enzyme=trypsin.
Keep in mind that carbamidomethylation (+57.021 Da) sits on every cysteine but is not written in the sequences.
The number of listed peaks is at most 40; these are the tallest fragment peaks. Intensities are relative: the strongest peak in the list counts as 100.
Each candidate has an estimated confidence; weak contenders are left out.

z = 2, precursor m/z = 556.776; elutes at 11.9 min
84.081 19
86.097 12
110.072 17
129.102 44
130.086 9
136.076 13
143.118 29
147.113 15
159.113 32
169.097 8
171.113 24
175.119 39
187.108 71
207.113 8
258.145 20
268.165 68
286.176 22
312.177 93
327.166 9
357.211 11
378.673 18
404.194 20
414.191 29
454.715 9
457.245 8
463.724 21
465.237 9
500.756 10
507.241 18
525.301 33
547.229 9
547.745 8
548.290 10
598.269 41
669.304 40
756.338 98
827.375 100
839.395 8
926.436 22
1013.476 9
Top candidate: VSVASAGNDHR - confident, 99%
Modified residues: none
Chemical formula: C44H73N17O17
Monoisotopic mass: 1111.5370 Da
Matched intensity: 77%
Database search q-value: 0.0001
Order not fixed by the main ion series: G7-D9
Assignments: y1 175.12, y2 312.18, y5 598.27, y6 669.30, y7 756.34, y7^2 378.67, y8 827.38, y8^2 414.19, y9 926.44, y9^2 463.72, y10 1013.48, y10^2 507.24, b2 187.11, b3 286.18, b4 357.21, y9-18^2 454.72, b2-18 169.10, b3-18 268.17, a2 159.11, internal VA-28 143.12, internal VA 171.11, internal SVA 258.15, imm(H) 110.07